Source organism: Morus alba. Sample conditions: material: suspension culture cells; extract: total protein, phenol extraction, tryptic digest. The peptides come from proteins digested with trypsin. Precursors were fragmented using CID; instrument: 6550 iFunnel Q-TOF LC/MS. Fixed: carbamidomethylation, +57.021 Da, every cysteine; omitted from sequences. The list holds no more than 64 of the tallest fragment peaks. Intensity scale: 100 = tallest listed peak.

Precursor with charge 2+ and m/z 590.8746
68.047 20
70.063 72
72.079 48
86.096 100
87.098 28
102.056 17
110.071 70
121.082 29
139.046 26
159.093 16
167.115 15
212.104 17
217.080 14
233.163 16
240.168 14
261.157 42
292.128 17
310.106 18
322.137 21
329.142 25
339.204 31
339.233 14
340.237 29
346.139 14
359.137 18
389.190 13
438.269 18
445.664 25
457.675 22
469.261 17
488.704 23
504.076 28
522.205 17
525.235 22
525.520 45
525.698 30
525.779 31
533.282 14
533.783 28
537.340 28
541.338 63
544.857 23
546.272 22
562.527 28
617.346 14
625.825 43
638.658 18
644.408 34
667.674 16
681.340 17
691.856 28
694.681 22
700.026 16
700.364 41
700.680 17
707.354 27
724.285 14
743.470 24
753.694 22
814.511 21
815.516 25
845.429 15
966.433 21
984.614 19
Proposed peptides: {"VPGLAVVIVGTR": 0.90}
Formula: C54H97N15O14
Monoisotopic mass: 1179.7339 Da
Error: +0.6 ppm
Bond coverage: 5 of 11
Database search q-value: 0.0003
Precursor neutral mass: 1179.735 Da
Matched peaks: y6 (644.408), y7 +V (743.470), y8 +A (814.511), y10 +GL (984.614), y11(2+) +P (541.338), b5 (438.269), b6 +V (537.340), internal PGLA (339.204), immonium P (70.063), immonium V (72.079), immonium L/I (86.096)